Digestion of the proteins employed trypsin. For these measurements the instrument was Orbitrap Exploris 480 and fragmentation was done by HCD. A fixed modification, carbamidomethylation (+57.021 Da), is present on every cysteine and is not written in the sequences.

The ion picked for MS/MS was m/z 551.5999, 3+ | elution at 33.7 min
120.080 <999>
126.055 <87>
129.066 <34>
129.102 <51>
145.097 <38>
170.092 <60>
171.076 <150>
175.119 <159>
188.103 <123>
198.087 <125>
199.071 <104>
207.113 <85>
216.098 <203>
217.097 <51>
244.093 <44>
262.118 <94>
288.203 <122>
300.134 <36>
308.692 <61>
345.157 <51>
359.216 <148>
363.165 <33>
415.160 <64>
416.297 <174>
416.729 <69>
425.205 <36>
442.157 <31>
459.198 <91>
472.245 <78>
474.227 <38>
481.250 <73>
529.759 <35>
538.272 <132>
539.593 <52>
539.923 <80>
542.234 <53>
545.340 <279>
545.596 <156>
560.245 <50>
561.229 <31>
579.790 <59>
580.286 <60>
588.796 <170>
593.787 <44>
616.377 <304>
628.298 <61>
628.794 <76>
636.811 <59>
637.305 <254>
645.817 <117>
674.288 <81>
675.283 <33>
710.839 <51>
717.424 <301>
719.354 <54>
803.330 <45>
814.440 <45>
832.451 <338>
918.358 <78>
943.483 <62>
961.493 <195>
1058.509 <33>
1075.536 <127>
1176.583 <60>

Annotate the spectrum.
120.080 -> immonium F; 175.119 -> y1; 188.103 -> a2; 198.087 -> b2-18; 199.071 -> b2-17; 216.098 -> b2; 244.093 -> int(NE); 262.118 -> int(FN); 288.203 -> y2; 308.692 -> y5(2+); 345.157 -> b3-18; 359.216 -> y6(2+); 363.165 -> b3; 416.297 -> y3; 416.729 -> y7(2+); 459.198 -> b4-18; 472.245 -> y8-18(2+); 481.250 -> y8(2+); 529.759 -> y9-17(2+); 538.272 -> y9(2+); 545.340 -> y4; 545.596 -> prec-18(3+); 560.245 -> b5-18; 561.229 -> b5-17; 579.790 -> y10-18(2+); 580.286 -> y10-17(2+); 588.796 -> y10(2+); 616.377 -> y5; 636.811 -> y11-18(2+); 637.305 -> y11-17(2+); 645.817 -> y11(2+); 674.288 -> b6-18; 710.839 -> y12-17(2+); 717.424 -> y6; 719.354 -> y12(2+); 803.330 -> b7-18; 814.440 -> y7-18; 832.451 -> y7; 918.358 -> b8-18; 943.483 -> y8-18; 961.493 -> y8; 1058.509 -> y9-17; 1075.536 -> y9; 1176.583 -> y10

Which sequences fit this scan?
QSFNTNEDTAEKLR
Conf.: 99%

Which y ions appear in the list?
y1, y2, y3, y4, y5, y6, y7, y8, y9, y10, y11 and y12.